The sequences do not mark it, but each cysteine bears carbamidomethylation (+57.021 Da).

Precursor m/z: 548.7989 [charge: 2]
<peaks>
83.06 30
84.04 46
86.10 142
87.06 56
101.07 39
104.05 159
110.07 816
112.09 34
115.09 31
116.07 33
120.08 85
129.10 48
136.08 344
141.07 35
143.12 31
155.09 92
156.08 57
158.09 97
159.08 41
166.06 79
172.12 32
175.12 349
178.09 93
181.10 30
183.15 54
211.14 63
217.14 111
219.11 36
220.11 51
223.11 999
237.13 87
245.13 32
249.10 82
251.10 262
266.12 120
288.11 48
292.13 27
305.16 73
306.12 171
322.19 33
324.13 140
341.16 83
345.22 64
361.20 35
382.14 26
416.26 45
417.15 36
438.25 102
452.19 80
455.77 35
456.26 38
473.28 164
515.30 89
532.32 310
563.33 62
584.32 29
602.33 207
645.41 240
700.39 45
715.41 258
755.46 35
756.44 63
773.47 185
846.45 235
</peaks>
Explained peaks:
* 175.12 = y1
* 322.19 = y2
* 532.32 = y4
* 645.41 = y5
* 773.47 = y6
* 455.77 = y7^2
* 324.13 = b3
* 452.19 = b4
* 158.09 = y1-17
* 305.16 = y2-17
* 515.30 = y4-17
* 756.44 = y6-17
* 306.12 = b3-18
* 159.08 = a2
* 84.04 = imm E-18
* 86.10 = imm L/I
* 101.07 = imm Q
* 110.07 = imm H
* 112.09 = imm R-17
* 120.08 = imm F
Putative IDs:
#1 GEHQLPLFR	99%
PTMs: none | Elemental formula: C50H77N15O13 | Bond coverage: 6 of 8 | Source protein: Glutathione peroxidase homolog BsaA (bsaA, P64290) | Position in protein: 100-108 | Taxon: Staphylococcus aureus | Residues the ladder does not order: G1-E2, P6-L7
Probable co-eluting peptide: SYMLEQGIR (2+), giving b2 251.10, y3 345.22, b3 382.14, y4 473.28, y5 602.33, y6 715.41, y7 846.45

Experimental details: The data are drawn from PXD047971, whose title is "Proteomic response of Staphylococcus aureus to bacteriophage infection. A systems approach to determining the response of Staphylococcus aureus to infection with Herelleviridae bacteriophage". The origin of the sample is Staphylococcus aureus. Sample details: strain: SA191REV (sequence type 239); material: cells; medium: LB. Enzyme: trypsin. Mass spectrometer used: Q Exactive HF.